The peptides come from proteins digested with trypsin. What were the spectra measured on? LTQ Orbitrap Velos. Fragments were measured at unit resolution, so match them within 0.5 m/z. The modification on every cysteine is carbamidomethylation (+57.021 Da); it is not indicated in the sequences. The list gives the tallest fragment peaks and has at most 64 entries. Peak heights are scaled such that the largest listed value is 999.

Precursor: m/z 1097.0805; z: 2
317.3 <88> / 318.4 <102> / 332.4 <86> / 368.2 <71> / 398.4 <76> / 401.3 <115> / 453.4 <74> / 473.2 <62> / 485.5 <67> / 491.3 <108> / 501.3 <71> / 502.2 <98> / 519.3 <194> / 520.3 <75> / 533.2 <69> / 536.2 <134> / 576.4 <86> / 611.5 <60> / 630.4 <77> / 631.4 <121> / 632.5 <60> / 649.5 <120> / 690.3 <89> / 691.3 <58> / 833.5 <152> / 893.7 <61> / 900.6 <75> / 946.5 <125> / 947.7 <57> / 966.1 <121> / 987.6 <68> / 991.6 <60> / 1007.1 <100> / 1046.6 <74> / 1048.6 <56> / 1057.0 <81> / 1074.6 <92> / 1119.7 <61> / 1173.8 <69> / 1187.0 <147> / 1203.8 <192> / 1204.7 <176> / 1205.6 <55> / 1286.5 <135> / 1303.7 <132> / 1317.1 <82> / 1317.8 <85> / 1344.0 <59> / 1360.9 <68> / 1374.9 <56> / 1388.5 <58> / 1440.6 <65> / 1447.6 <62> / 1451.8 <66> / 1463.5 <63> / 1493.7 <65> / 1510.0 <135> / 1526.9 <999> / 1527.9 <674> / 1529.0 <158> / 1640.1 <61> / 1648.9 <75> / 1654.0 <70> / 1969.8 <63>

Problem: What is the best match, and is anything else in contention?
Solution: TFSFAIPLIEKLQADSQER
Match probability: 0.99

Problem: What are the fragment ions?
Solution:
y4: 519.3
y7 +QAD: 833.5
y8 +L: 946.5
y9 +K: 1074.6
y10 +E: 1203.8
y13 +PLI: 1526.9
y18(2+): 1046.6
b10: 1119.7
b12 +KL: 1360.9
y4-18: 501.3
y4-17: 502.2
b5-18: 536.2
b6-18: 649.5
b12-17: 1344.0
y4 M+1: 520.3
y8 M+1: 947.7
y10 M+1: 1204.7
y13 M+1: 1527.9

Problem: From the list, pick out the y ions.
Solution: y4, y7, y8, y9, y10, y13 and y18.

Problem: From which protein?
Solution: RNA helicase (DDX21, A0A8V0ZUQ0), residues 183 to 201.